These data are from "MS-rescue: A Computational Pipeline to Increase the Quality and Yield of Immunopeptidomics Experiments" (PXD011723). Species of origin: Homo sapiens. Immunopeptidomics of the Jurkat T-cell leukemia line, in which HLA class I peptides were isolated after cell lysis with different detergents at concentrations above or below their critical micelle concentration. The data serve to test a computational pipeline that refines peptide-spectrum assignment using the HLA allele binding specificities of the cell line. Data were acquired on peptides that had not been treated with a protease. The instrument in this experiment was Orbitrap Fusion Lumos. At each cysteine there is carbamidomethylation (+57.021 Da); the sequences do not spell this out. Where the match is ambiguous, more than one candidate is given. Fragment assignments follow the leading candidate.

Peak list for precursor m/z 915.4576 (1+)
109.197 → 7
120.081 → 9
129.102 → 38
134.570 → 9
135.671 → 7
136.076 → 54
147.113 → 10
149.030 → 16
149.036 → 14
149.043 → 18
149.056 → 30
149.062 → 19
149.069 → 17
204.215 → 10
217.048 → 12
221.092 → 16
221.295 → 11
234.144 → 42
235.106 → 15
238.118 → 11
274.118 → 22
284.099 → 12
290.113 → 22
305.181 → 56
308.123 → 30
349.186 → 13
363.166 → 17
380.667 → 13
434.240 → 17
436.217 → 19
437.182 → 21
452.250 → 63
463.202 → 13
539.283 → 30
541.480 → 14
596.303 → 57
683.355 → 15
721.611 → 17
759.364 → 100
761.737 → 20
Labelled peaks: 147.113: y(1), 234.144: y(2), 305.181: y(3), 452.250: y(4), 539.283: y(5), 596.303: y(6), 759.364: y(7), 434.240: y(4)-H2O, 129.102: a(2), 221.092: internal YG, 235.106: internal SF, 290.113: internal YGS-H2O, 308.123: internal YGS, 363.166: internal GSFA, 120.081: immonium F, 136.076: immonium Y
Hits:
#1 GVYGSFASK	confident
Modifications: none; Calculated monoisotopic mass: 914.4498 Da; Precursor error: +0.6 ppm; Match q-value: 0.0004; From protein: Antizyme inhibitor 1 (AZIN1, O14977); Protein positions: 319-327; Neutral mass: 914.450 Da